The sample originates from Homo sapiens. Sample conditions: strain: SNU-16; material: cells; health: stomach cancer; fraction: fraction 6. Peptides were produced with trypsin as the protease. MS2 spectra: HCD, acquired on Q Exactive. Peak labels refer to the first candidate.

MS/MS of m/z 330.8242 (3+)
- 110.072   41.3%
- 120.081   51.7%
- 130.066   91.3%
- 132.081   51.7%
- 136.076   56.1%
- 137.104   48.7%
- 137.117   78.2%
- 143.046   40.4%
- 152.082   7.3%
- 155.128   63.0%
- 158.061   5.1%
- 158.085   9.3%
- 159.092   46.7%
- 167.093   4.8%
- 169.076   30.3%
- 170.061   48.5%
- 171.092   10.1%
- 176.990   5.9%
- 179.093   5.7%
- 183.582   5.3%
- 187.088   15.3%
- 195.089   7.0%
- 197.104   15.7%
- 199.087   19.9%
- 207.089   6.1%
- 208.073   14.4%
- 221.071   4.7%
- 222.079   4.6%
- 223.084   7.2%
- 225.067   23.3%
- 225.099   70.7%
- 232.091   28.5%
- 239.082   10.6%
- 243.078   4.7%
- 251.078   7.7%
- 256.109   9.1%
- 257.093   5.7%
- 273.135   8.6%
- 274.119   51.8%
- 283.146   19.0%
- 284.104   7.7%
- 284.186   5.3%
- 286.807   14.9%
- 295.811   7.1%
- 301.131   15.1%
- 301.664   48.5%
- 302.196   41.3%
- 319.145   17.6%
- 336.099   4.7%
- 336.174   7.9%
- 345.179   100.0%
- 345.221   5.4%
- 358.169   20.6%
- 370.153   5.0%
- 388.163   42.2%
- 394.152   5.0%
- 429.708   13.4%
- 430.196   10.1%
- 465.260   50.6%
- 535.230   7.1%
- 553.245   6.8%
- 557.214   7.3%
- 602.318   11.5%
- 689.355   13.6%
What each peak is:
- H immonium, 110.072
- F immonium, 120.081
- Y immonium, 136.076
- y1-H2O, 137.117
- y1, 155.128
- W immonium, 159.092
- SH-CO internal, 197.104
- SH-H2O internal, 207.089
- SH internal, 225.099
- HY-CO internal, 273.135
- a2, 274.119
- b2-H2O, 284.104
- y2-H2O, 284.186
- HY internal, 301.131
- y4²⁺, 301.664
- y2, 302.196
- y5-H2O²⁺, 336.174
- y5²⁺, 345.179
- SHY-H2O internal, 370.153
- SHY internal, 388.163
- y6-NH3²⁺, 429.708
- y3, 465.260
- SHYF internal, 535.230
- y4, 602.318
- y5, 689.355
Possible peptides:
#1 DWSHYFK[+8.0142] | 99%
Modifications: a heavy SILAC label on K7
Formula: C42[13C]6H59N9[15N]2O12
Error: +2.1 ppm
Cleavages seen: 5 of 6
Protein match: Keratin, type I cytoskeletal 18 (KRT18, P05783)
Species: Homo sapiens
Measured neutral mass: 989.451 Da
Stretches of unproven order: D1-W2